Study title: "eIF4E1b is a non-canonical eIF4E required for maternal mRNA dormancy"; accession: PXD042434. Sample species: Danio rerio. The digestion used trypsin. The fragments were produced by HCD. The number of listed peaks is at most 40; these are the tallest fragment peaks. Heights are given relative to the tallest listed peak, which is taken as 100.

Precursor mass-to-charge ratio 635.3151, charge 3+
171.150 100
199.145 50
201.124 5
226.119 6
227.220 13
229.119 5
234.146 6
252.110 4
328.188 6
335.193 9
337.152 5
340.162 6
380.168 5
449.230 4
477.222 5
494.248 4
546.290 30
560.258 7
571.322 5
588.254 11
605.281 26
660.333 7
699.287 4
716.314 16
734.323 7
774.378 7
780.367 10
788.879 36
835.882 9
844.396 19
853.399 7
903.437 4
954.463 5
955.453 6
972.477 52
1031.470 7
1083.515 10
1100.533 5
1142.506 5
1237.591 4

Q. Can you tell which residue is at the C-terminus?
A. K (lysine).

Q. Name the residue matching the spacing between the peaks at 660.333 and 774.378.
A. For a gap of 114.045, the match is asparagine (N), with residue mass 114.043.

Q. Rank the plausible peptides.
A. VVEPQNHQPTNNPNTSK (firm, 99%)

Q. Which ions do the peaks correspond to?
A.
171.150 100 a2+
199.145 50 b2+
201.124 5 internal-VE-CO
226.119 6 internal-PQ
227.220 13 none
229.119 5 internal-VE
234.146 6 y2+
252.110 4 internal-NH
328.188 6 b3+
335.193 9 y3+
337.152 5 none
340.162 6 internal-PQN
380.168 5 internal-QNH
449.230 4 none
477.222 5 internal-PQNH
494.248 4 none
546.290 30 y5+
560.258 7 none
571.322 5 none
588.254 11 none
605.281 26 internal-PQNHQ
660.333 7 y6+
699.287 4 none
716.314 16 none
734.323 7 none
774.378 7 y7+
780.367 10 y14-NH3++
788.879 36 y14++
835.882 9 none
844.396 19 y15-H2O++
853.399 7 y15++
903.437 4 none
954.463 5 y9-H2O+
955.453 6 y9-NH3+
972.477 52 y9+
1031.470 7 none
1083.515 10 y10-NH3+
1100.533 5 y10+
1142.506 5 none
1237.591 4 y11+